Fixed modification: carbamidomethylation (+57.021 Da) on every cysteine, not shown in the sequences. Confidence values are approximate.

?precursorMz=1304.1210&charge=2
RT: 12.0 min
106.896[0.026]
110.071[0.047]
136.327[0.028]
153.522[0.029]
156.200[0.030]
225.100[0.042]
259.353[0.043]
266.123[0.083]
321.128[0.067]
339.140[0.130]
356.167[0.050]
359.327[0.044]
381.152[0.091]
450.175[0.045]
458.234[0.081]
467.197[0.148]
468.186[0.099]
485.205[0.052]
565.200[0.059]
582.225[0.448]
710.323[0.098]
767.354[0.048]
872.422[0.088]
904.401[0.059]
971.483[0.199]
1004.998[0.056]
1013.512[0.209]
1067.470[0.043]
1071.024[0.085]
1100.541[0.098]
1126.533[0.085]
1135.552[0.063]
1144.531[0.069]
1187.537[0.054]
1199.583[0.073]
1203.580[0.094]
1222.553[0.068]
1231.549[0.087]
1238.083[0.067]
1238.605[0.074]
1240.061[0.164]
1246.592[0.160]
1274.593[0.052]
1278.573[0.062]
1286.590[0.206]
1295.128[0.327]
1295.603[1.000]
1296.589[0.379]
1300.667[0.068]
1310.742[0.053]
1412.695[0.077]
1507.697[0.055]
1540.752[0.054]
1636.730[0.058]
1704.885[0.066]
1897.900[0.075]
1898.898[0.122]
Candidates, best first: {"NSHQN[+0.9840]KGHYQNVVEVREEHSSK": "very strong"}
Modifications: deamidation on N5
Monoisotopic mass: 2606.2222 Da
Precursor mass error: +2.0 ppm
Backbone bonds with an ion: 15 of 21
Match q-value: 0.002
Taxon: Homo sapiens
Observed mass: 2606.227 Da
Labelled peaks: 1295.603 -> parent-NH3 2+ | 582.225 -> b5 | 1295.128 -> parent-H2O 2+ | 1013.512 -> y17 2+ | 971.483 -> y8 | 467.197 -> b4 | 339.140 -> b3 | 1898.898 -> y16 iso1 | 468.186 -> int SHQN[+0.9840] | 1100.541 -> y9 | 710.323 -> b6 | 1203.580 -> y20 2+ | 381.152 -> int HQN[+0.9840] | 872.422 -> y7 | 1126.533 -> y19-NH3 2+ | 1071.024 -> y18 2+ | 266.123 -> int HQ | 458.234 -> y4 | 1412.695 -> y12 | 1897.900 -> y16 | 1238.605 -> y21-NH3 2+ | 1199.583 -> y10 | 1222.553 -> b21-NH3 2+ | 1238.083 -> y21-H2O 2+ | 321.128 -> b3-H2O | 904.401 -> b8 | 565.200 -> b5-NH3 | 1636.730 -> b14 | 1004.998 -> y17-NH3 2+ | 1507.697 -> b13 | 1540.752 -> y13 | 1187.537 -> b20 2+ | 767.354 -> b7 | 110.071 -> immonium H | 450.175 -> b4-NH3 | 1067.470 -> b9 | 225.100 -> int SH

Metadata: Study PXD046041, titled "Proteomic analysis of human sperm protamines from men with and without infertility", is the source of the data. Sample organism: Homo sapiens. Sample details: material: sperm; extract: acid-extracted protamines, gel bands of protamine 1 and 2. The peptides come from proteins digested with trypsin. What were the spectra measured on? Orbitrap Fusion Lumos.